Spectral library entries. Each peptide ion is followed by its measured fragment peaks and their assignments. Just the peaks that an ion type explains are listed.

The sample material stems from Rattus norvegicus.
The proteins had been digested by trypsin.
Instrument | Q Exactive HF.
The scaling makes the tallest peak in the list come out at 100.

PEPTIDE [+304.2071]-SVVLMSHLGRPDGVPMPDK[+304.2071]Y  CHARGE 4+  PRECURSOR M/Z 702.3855
110.071|26 imm. H
185.092|7 internal-PD-CO
201.106|11 internal-PM-CO
213.087|9 internal-PD
229.101|4 internal-PM
305.214|12 intact tag
392.247|8 b1
491.315|22 b2
562.387|4 a3
590.383|41 b3
614.384|31 y2
645.389|14 internal-PDK[+304.2071]
729.411|23 y3
818.426|3 y12^2
826.463|65 y4
834.508|10 b5
903.528|7 b6-H2O
921.540|12 b6
957.505|5 y5
1030.603|4 a7
1040.588|3 b7-H2O
1054.556|6 y6
1058.599|5 b7
1367.779|5 b10-NH3
1384.807|9 b10
1596.885|32 b12
1625.913|5 a13
1636.878|6 b13-NH3
1653.910|85 b13
1724.979|100 a14
1734.957|5 b14-H2O
1748.935|4 y13
1752.975|69 b14
1850.032|11 b15
1953.073|9 a16
1973.021|4 y15
1981.070|6 b16
Assignment confidence: 99%